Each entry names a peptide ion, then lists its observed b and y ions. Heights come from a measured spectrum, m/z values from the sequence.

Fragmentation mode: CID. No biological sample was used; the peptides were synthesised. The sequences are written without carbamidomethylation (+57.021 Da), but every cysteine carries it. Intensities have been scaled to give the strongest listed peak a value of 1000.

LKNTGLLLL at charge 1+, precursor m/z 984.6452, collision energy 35
853.551 1000 b8
740.466 460 b7
627.382 180 b6
871.561 70 y8
743.466 40 y7
514.298 30 b5
358.270 20 y3
457.277 20 b4
356.229 10 b3
629.423 10 y6

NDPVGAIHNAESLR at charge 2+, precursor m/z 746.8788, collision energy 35
632.344 1000 y12^2
826.417 260 y7
939.501 160 y8
689.358 150 y6
1067.559 130 y10
534.283 110 y10^2
583.817 100 y11^2
554.257 80 b6
667.341 80 b7
575.315 50 y5
1010.538 50 y9
375.235 40 y3
804.400 40 b8
327.130 30 b3
1118.522 30 b11
426.198 20 b4
470.254 20 y8^2
504.278 20 y4
918.443 20 b9
1166.628 20 y11
483.220 10 b5
505.773 10 y9^2
989.480 10 b10
1263.680 10 y12
1318.639 10 b13

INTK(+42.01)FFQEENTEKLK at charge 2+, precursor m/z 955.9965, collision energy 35
1265.637 1000 y10
1412.706 850 y11
842.433 840 y13^2
1118.569 390 y9
990.510 380 y8
861.468 310 y7
899.455 300 y14^2
791.909 270 y12^2
732.425 260 y6
1394.659 130 b11
388.292 90 y3
618.382 90 y5
646.356 90 b5
793.424 90 b6
882.944 90 b14^2
1523.701 90 b12
921.483 80 b7
1764.880 80 b14
1582.811 70 y12
499.287 60 b4
517.334 60 y4
1050.526 60 b8
1179.568 60 b9
1683.859 60 y13
706.856 40 y11^2
1293.611 40 b10
1651.796 40 b13
329.182 30 b3
431.237 30 y7^2
697.833 30 b11^2
826.402 30 b13^2
647.309 20 b10^2
633.322 10 y10^2

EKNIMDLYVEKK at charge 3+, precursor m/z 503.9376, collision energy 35
390.237 1000 y6^2
626.834 600 y10^2
243.140 400 b4^2
275.208 400 y2
666.382 300 y5
333.695 200 y5^2
372.188 200 b3
485.272 200 b4
513.270 100 y8^2
569.812 100 y9^2
618.302 100 b10^2

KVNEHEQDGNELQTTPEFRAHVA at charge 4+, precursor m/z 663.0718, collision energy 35
640.779 1000 b11^2
926.484 780 y8
463.746 480 y8^2
821.055 440 b21^3
697.321 370 b12^2
761.350 350 b13^2
841.062 310 y22^3
835.418 230 y15^2
628.823 210 y11^2
811.874 180 b14^2
862.398 180 b15^2
854.077 170 b22^3
564.793 160 y10^2
685.365 160 y12^2
514.270 130 y9^2
808.039 130 y21^3
541.585 120 b14^3
576.257 120 b10^2
775.368 120 b20^3
419.551 100 y11^3
829.432 100 y7
607.618 90 b16^3
608.315 90 b5
1027.532 90 y9
557.281 80 y15^3
700.389 80 y6
369.182 70 b6^2
465.216 70 b12^3
553.320 70 y5
638.310 70 y17^3
737.358 70 b6
892.932 70 y16^2
975.445 70 b17^2
350.698 60 y6^2
490.725 60 b8^2
749.886 60 y13^2
751.689 60 b19^3
806.908 60 y14^2
865.416 60 b7
433.212 50 b7^2
507.902 50 b13^3
575.268 50 b15^3
727.010 50 y19^3
910.924 50 b16^2
1128.580 50 y10
415.219 40 y7^2
471.256 40 b4
326.182 30 y3
519.236 30 b9^2
538.274 30 y14^3
595.624 30 y16^3
770.024 30 y20^3
956.961 30 y17^2
980.443 30 b8
1162.549 30 b20^2
397.219 20 y4
427.522 20 b11^3
457.246 20 y12^3
500.260 20 y13^3
681.324 20 y18^3
699.656 20 b18^3
1021.482 20 y18^2
1037.465 20 b9
304.661 10 b5^2
327.486 10 b8^3
342.214 10 b3
1127.030 10 b19^2

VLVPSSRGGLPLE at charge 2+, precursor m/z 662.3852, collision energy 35
506.775 1000 y10^2
1012.542 590 y10
966.573 400 b10
556.309 250 y11^2
358.197 220 y3
588.859 110 b12^2
312.228 90 b3
213.160 70 b2
1111.611 50 y11
532.317 30 b11^2
471.281 20 y4
739.446 20 b7
853.489 20 b9
915.489 20 y9
585.324 10 y6
828.457 10 y8

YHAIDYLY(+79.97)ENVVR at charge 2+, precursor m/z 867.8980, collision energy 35
859.371 1000 y6
1250.545 510 y9
1434.667 490 y11
1135.518 430 y8
301.130 330 b2
372.167 310 b3
1363.629 250 y10
600.278 200 b5
786.366 200 y12^2
972.455 200 y7
763.341 160 b6
485.251 110 b4
373.256 100 y3
487.299 90 y4
616.341 90 y5
1248.497 70 b9
1119.455 60 b8
1362.540 60 b10
1560.677 60 b12
876.425 50 b7
1461.609 50 b11
624.752 30 b9^2
717.837 30 y11^2
780.842 30 b12^2
274.187 20 y2
625.776 10 y9^2
682.318 10 y10^2
731.308 10 b11^2

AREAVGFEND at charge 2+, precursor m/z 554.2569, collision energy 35
527.294 1000 b5
731.383 683 b7
487.738 561 b9^2
860.426 451 b8
581.220 317 y5
428.225 244 b4
377.130 183 y3
524.199 171 y4
680.289 171 y6
248.088 146 y2
430.717 122 b8^2
584.315 122 b6
518.738 110 y9^2
880.368 61 y8
357.188 49 b3
751.326 37 y7
228.146 24 b2
366.195 24 b7^2
974.469 24 b9